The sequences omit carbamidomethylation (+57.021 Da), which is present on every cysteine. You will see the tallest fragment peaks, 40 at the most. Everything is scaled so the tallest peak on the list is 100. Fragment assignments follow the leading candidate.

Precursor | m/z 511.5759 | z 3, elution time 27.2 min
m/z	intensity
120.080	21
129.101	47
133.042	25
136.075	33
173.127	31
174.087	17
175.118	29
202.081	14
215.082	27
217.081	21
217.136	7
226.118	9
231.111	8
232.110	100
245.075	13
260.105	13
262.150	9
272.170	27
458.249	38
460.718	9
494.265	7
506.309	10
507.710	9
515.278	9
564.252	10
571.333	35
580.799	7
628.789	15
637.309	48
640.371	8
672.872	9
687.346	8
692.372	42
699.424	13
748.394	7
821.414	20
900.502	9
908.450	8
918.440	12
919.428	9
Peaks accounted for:
- y1, 175.118
- y2, 272.170
- y3, 458.249
- y4, 571.333
- y5, 699.424
- y7, 900.502
- y8^2, 515.278
- y10^2, 637.309
- b2, 260.105
- a1, 133.042
- a2, 232.110
- internal SN-CO, 174.087
- internal SN, 202.081
- internal ES, 217.081
- internal DE, 245.075
Possible sequences:
- CVDEESNKIWPR (very strong)
Elemental formula: C65H101N19O22S; Monoisotopic mass: 1531.7089 Da; Residues whose order the peaks leave open: C1-V2, D3-E4, S6-N7

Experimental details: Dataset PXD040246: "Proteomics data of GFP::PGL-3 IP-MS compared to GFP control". The sample was taken from Caenorhabditis elegans. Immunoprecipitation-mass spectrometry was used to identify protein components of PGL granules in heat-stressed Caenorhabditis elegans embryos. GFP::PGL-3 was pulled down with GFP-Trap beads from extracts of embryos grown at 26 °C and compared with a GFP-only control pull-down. Experimental condition: material: embryos; treatment: heat stress (26 °C); extract: GFP-Trap immunoprecipitation. The sample was digested using trypsin. Note that the data were acquired on Orbitrap Exploris 480 with HCD fragmentation.